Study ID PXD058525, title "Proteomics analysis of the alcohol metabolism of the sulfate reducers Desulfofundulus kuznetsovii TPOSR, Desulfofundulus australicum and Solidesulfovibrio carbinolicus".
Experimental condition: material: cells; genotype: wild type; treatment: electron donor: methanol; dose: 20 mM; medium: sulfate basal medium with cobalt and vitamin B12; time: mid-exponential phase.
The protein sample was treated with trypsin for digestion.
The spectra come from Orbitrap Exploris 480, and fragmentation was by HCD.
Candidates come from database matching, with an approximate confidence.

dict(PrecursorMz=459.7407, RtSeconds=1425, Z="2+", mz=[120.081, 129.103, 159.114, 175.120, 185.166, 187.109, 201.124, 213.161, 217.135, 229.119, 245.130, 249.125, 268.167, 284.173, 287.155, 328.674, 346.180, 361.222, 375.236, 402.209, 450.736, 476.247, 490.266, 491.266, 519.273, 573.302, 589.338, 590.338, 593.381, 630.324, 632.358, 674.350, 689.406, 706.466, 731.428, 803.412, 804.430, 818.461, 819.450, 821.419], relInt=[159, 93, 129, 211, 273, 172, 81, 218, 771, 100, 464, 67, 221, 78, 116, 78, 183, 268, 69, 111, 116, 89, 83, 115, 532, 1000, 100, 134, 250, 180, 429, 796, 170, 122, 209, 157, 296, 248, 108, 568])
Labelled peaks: {"y5": 573.302, "y6": 674.350, "a2": 217.135, "y7": 821.419, "b2": 245.130, "y3": 361.222, "y1": 175.120, "b3": 346.180, "int. VS": 187.109, "immonium F": 120.081, "y7-H2O": 803.412, "int. VS-CO": 159.114, "y5 2+": 287.155, "precursor-H2O 2+": 450.736, "y7-H2O 2+": 402.209, "y4": 476.247, "y6-H2O 2+": 328.674, "int. FT": 249.125}
Putative peptide: PFTPDVSR
Reliability: secure
Alternatives: none found
Modifications: none | Formula: C41H63N11O13 | Mass error: +6.7 ppm | Intensity explained: 57% | From protein: YicC family protein (C3Y92_05495, A0A4P6HIS1) | Measured neutral mass: 917.467 Da | Peptide ends: one end was not made by the enzyme | Stretches of unproven order: V6-S7